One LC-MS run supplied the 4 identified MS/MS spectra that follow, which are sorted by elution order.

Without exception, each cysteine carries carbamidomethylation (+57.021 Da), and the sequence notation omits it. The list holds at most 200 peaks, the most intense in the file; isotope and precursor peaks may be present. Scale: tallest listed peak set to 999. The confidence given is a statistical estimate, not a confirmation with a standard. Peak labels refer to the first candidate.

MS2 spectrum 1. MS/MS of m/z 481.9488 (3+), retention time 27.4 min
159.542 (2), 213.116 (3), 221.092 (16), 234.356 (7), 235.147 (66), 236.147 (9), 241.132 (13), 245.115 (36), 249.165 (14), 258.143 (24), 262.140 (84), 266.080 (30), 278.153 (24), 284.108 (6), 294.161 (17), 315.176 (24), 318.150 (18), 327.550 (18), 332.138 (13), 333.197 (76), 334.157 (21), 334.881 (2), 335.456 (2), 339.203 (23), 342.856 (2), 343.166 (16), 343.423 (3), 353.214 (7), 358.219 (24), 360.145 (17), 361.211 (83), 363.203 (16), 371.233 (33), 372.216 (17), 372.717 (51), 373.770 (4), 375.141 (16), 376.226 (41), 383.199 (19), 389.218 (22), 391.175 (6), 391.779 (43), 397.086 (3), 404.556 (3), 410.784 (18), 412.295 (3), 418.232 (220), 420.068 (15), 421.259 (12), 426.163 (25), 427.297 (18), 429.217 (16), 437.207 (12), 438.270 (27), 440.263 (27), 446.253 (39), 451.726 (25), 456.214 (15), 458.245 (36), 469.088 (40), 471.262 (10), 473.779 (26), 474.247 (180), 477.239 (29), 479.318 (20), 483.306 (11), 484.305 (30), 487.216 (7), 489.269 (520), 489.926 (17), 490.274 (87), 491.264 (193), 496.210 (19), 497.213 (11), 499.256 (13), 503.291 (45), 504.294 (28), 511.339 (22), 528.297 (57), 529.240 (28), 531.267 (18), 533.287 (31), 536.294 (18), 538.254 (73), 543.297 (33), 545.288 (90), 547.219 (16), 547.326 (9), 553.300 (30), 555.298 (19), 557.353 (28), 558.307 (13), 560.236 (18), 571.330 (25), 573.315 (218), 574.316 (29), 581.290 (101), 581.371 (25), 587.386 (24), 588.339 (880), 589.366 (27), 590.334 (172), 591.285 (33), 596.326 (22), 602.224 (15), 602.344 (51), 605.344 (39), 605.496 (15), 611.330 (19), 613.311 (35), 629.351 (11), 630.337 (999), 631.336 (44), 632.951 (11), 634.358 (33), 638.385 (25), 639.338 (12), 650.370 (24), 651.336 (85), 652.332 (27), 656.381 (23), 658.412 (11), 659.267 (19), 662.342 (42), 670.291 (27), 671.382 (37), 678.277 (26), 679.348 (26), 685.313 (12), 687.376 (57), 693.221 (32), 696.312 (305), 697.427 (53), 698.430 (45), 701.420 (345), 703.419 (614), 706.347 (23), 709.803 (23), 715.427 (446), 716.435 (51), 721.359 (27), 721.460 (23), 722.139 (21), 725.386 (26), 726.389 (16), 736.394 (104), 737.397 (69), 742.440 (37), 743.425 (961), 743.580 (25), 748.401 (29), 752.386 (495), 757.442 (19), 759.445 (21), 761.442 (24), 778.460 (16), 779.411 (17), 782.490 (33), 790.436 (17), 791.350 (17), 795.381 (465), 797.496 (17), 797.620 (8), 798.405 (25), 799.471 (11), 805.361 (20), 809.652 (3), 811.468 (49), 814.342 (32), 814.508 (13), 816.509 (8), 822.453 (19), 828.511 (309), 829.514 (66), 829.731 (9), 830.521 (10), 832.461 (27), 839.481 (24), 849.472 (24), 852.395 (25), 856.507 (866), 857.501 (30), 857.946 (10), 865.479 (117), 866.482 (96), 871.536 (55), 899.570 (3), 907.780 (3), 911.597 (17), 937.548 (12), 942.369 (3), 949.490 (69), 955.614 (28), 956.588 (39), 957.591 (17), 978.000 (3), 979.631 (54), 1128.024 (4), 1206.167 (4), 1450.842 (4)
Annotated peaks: 262.140 y2 +DK, 361.211 y3 +V, 418.232 y4 +G, 489.269 y5 +A, 588.339 y6 +V, 701.420 y7 +L, 814.508 y8 +L, 871.536 y9 +G, 474.247 b4, 573.315 b5 +V, 630.337 b6 +G, 743.425 b7 +L, 372.216 b7(2+), 856.507 b8 +L, 245.115 y2-17, 471.262 y5-18, 236.147 b2-18, 555.298 b5-18, 278.153 b5-18(2+), 613.311 b6-17, 363.203 b7-18(2+), 839.481 b8-17, 446.253 a4, 602.344 a6, 715.427 a7, 828.511 a8, 221.092 YG internal, 490.274 y5 iso1, 574.316 b5 iso1, 631.336 b6 iso1, 716.435 a7 iso1, 829.514 a8 iso1, 830.521 a8 iso2
Proposed peptide: RPYGVGLLVAGVDK
P(correct): 0.99
Runners-up: nothing close
Monoisotopic mass: 1442.8245 Da; Share of listed intensity explained: 52%; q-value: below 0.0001; Source protein: Proteasome subunit alpha type (AM587_10016055, W2NNZ5); Precursor neutral mass: 1442.825 Da

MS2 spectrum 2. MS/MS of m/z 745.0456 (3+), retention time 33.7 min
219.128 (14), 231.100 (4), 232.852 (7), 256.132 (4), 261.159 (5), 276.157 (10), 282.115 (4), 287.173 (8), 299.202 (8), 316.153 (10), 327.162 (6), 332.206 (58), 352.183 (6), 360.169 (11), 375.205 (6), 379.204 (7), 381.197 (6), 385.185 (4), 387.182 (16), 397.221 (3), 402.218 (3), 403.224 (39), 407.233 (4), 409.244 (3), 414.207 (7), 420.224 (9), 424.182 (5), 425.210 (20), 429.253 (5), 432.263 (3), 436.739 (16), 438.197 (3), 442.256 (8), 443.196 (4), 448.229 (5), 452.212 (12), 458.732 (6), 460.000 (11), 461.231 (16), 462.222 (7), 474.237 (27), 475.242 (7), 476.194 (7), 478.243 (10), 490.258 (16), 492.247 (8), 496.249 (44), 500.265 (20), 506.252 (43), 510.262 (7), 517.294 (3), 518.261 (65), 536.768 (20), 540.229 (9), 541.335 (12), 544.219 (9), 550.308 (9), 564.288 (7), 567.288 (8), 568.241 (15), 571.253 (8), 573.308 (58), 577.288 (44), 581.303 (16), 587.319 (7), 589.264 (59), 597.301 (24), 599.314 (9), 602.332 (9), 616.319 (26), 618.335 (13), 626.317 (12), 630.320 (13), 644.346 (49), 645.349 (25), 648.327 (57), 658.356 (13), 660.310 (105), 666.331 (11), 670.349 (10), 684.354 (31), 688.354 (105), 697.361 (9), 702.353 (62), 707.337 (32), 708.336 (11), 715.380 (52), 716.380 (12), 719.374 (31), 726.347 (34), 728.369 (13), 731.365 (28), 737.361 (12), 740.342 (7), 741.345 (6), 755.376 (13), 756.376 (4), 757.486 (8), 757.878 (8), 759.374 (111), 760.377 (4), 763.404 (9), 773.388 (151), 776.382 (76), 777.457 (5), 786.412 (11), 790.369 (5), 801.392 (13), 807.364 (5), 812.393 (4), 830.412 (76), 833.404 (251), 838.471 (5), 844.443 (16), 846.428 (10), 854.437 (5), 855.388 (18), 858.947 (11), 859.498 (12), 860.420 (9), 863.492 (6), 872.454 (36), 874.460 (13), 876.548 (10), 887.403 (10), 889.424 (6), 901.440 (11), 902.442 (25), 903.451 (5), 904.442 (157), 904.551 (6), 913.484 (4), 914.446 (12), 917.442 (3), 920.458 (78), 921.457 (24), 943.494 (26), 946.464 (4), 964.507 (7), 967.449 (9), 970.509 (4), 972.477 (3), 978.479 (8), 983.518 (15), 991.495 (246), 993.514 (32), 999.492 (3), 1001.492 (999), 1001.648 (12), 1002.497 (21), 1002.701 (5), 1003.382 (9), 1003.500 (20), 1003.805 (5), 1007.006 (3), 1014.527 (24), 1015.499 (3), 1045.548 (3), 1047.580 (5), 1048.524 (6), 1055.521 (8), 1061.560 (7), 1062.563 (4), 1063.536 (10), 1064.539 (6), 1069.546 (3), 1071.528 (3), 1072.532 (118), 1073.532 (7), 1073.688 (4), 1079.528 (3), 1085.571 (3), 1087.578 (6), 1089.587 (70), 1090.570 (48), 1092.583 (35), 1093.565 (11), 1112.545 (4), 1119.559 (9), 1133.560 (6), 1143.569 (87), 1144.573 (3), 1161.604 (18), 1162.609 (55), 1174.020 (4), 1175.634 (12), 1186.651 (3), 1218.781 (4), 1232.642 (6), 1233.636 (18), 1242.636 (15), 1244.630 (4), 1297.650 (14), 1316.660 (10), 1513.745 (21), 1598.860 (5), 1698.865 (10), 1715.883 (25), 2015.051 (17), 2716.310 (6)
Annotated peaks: 276.157 y2 +EK, 506.252 y4 +TE, 577.288 y5 +A, 648.327 y6 +A, 776.382 y8 +GA, 833.404 y9 +G, 904.442 y10 +A, 1001.492 y11 +P, 1072.532 y12 +A, 536.768 y12(2+), 1143.569 y13 +A, 1242.636 y14 +V, 1715.883 y19, 2015.051 y22 +LAD, 518.261 b5, 702.353 b7 +PS, 773.388 b8 +A, 920.458 b9 +F, 991.495 b10 +A, 1090.570 b11 +V, 1161.604 b12 +A, 1232.642 b13 +A, 630.320 y6-18, 316.153 y6-17(2+), 887.403 y10-17, 492.247 y11-18(2+), 1055.521 y12-17, 757.878 y17-17(2+), 801.392 y18-17(2+), 1698.865 y19-17, 999.492 y22-17(2+), 597.301 b6-18, 755.376 b8-18, 902.442 b9-18, 1062.563 a11, 231.100 TE internal, 256.132 PSA internal, 261.159 FL internal, 474.237 PSAFA internal, 573.308 PSAFAV internal, 475.242 PSAFA internal iso1, 756.376 b8-18 iso1, 903.451 b9-18 iso1, 921.457 b9 iso1, 1002.497 y11 iso1, 1003.500 y11 iso2, 1073.532 y12 iso1, 1144.573 y13 iso1
Proposed peptide: AFLADPSAFAVAAPAGGAAATEEK
P(correct): 0.99
Runners-up: nothing close
Monoisotopic mass: 2232.1063 Da; Share of listed intensity explained: 57%; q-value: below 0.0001; Source protein: 60S acidic ribosomal protein P0 (AM587_10017793, W2GXL1); Precursor neutral mass: 2232.115 Da

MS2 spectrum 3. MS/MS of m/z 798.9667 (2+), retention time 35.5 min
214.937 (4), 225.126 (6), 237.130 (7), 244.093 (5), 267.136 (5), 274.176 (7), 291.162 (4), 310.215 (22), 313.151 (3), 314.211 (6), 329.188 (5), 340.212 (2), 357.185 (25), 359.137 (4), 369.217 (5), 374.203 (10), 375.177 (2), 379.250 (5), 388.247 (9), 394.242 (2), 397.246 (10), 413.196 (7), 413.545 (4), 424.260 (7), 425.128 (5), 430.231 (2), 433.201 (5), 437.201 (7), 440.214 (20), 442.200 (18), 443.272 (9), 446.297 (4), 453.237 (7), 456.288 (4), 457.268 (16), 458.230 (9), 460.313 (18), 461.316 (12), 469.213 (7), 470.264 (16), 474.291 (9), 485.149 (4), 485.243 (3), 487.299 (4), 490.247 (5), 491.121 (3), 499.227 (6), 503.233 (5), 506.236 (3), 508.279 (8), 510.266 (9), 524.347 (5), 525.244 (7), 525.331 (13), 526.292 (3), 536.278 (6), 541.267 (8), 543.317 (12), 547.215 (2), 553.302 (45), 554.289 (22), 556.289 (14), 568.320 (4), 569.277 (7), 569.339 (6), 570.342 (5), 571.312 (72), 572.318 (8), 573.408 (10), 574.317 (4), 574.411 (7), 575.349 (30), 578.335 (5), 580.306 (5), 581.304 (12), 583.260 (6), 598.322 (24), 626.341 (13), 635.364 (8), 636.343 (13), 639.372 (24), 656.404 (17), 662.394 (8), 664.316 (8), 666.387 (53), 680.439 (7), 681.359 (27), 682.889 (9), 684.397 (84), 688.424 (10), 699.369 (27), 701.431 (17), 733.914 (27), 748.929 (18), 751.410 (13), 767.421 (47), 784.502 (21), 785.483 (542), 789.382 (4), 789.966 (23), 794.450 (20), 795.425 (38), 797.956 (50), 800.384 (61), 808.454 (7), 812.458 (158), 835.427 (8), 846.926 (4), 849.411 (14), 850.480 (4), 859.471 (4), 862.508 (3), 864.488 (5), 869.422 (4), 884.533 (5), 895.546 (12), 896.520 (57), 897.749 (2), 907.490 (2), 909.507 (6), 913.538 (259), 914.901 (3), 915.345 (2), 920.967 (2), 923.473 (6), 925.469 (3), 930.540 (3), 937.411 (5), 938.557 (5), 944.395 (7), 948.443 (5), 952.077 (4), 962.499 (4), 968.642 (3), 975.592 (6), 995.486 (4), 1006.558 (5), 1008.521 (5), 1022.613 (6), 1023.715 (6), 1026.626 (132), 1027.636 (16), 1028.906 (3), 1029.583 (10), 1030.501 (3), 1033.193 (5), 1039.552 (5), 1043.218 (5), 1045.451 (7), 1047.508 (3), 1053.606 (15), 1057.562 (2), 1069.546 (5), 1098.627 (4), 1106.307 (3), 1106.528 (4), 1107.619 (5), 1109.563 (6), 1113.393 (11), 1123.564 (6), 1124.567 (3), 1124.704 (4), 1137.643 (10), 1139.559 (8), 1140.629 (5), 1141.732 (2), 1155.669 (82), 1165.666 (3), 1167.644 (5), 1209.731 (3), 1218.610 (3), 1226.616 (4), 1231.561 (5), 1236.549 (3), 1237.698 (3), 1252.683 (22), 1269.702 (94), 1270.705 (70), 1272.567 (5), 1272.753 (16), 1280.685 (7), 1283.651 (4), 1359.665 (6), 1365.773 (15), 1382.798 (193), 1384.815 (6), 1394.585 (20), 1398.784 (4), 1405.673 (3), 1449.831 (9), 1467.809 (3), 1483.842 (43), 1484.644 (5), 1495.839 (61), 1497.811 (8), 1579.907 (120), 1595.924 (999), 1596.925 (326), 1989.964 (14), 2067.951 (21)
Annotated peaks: 460.313 y4, 575.349 y5 +D, 688.424 y6 +I, 785.483 y7 +P, 913.538 y8 +Q, 457.268 y8(2+), 1026.626 y9 +L, 1155.669 y10 +E, 578.335 y10(2+), 1269.702 y11 +N, 635.364 y11(2+), 1382.798 y12 +I, 1483.842 y13 +T, 571.312 b5, 684.397 b6 +L, 812.458 b7 +Q, 909.507 b8 +P, 896.520 y8-17, 569.339 y10-18(2+), 1252.683 y11-17, 1365.773 y12-17, 682.889 y12-18(2+), 733.914 y13-17(2+), 310.215 b3-18, 424.260 b4-18, 553.302 b5-18, 554.289 b5-17, 666.387 b6-18, 794.450 b7-18, 795.425 b7-17, 543.317 a5, 656.404 a6, 789.966 precursor-18(2+), 1596.925 precursor, 244.093 NE internal, 314.211 SII internal, 458.230 TINE internal, 470.264 INEL internal, 526.292 PIDSI internal, 639.372 PIDSII internal, 461.316 y4 iso1, 572.318 b5 iso1, 1027.636 y9 iso1, 1270.705 y11 iso1
Proposed peptide: ITINELQPIDSIIK
P(correct): 0.99
Runners-up: nothing close
Monoisotopic mass: 1595.9134 Da; Share of listed intensity explained: 53%; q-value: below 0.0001; Source protein: NADH dehydrogenase subunit 9 (nad9, A0A222AK38); Precursor neutral mass: 1595.919 Da

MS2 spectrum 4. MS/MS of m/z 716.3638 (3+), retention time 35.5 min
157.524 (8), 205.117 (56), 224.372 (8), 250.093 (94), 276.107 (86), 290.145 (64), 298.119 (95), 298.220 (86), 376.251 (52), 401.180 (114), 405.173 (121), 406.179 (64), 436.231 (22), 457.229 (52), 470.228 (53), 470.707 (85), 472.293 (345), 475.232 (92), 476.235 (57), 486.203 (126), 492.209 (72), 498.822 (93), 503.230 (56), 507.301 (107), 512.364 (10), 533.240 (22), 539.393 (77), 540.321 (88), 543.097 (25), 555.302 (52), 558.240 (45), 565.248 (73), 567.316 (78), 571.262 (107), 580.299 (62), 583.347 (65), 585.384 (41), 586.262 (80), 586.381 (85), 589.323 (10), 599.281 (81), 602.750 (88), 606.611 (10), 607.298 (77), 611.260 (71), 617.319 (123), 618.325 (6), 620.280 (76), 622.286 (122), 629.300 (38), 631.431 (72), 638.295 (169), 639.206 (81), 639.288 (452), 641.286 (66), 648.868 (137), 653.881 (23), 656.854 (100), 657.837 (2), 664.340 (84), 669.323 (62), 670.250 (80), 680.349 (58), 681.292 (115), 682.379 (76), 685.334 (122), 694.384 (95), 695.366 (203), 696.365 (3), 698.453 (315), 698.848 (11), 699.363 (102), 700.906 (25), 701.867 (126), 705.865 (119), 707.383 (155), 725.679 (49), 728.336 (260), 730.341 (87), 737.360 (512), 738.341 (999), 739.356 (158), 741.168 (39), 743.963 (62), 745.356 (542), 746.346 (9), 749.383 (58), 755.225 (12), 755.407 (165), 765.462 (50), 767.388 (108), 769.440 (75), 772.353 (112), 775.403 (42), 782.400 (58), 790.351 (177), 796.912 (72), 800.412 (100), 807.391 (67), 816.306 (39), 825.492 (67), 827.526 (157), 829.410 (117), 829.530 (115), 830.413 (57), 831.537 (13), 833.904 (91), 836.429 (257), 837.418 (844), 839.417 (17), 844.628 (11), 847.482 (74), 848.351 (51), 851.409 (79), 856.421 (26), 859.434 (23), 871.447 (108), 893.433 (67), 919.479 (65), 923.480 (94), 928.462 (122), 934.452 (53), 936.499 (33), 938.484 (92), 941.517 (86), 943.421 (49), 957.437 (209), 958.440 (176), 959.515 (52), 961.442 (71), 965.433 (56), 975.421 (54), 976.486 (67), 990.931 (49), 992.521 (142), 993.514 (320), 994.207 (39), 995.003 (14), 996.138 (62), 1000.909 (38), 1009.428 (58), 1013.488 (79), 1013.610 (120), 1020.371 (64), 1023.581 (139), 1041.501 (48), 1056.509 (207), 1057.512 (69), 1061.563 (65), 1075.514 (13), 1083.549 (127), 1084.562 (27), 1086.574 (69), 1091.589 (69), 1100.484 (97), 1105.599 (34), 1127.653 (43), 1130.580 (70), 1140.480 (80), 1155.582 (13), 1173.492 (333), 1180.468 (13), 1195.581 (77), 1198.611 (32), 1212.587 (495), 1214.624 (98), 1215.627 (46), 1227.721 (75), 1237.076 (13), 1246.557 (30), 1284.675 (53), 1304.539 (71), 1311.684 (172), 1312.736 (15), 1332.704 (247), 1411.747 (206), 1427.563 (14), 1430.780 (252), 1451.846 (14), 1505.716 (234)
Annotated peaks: 290.145 y2 +DR, 638.295 y5 +FSN, 737.360 y6 +V, 836.429 y7 +V, 992.521 y9 +GV, 1091.589 y10 +V, 701.867 y13(2+) +PDV, 936.499 y17(2+), 276.107 b3 +GM[Oxidation]A, 503.230 b5 +LN, 745.356 b7 +LE, 957.437 b9 +PD, 1056.509 b10 +V, 1155.582 b11 +V, 1212.587 b12 +G, 620.280 y5-18, 871.447 y16-17(2+), 486.203 b5-17, 599.281 b6-17, 728.336 b7-17, 1195.581 b12-17, 475.232 a5, 567.316 PDVVGV internal, 476.235 a5 iso1, 958.440 b9 iso1, 1057.512 b10 iso1
Proposed peptide: GM[Oxidation]ALNLEPDVVGVVVFSNDR
P(correct): 0.90
Runners-up: nothing close
Monoisotopic mass: 2146.0729 Da; Share of listed intensity explained: 23%; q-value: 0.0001; Source protein: ATP synthase subunit alpha (atp1, A0A222AK68); Precursor neutral mass: 2146.070 Da

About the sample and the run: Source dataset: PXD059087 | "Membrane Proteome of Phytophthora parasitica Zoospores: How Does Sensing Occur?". The sample under study is from Phytophthora nicotianae. Sample details: material: zoospore flagella membrane fraction; time: zoospore stage; medium: V8 liquid medium, then 2% water agar for 7 days, zoospores released in water; extract: membrane-enriched (Mem-PER), SDS-PAGE gel band in-gel tryptic digest. Protein cleavage by trypsin. Data acquired on timsTOF Pro.